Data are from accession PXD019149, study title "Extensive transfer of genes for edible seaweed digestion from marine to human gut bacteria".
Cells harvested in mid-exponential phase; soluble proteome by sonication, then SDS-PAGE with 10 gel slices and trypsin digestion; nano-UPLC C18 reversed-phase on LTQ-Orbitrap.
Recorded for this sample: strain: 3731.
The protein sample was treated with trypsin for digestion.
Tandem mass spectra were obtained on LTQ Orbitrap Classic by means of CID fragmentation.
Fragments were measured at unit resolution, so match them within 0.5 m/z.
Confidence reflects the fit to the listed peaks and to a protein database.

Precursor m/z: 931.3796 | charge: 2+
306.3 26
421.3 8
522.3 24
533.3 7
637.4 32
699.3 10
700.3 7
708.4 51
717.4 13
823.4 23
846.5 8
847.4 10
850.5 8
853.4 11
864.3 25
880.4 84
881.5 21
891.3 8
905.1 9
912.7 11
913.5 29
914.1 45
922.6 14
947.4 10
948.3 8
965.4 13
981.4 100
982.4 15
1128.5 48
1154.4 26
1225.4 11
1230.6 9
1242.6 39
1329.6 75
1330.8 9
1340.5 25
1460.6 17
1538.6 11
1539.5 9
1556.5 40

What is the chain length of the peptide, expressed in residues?
Its length is 17 residues.

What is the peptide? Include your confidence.
VGMNMSNFTGDADTDMR (confidence 99%)

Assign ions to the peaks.
306.3,y(2)
421.3,y(3)
522.3,y(4)
533.3,b(5)
637.4,y(5)
708.4,y(6)
717.4,b(7)-17
823.4,y(7)
853.4,y(15)^2+ or a(8)
864.3,b(8)-17
880.4,y(8)
881.5,y(8) M+1
922.6,parent-18^2+
965.4,b(9)-17
981.4,y(9)
1128.5,y(10)
1154.4,b(11)
1225.4,b(12) or y(11)-17
1242.6,y(11)
1329.6,y(12)
1340.5,b(13)
1460.6,y(13)
1538.6,b(15)-18
1539.5,b(15)-18 M+1
1556.5,b(15)

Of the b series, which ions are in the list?
b5, b11, b13 and b15.

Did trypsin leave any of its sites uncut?
Zero.

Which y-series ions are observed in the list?
y2, y3, y4, y5, y6, y7, y8, y9, y10, y11, y12 and y13.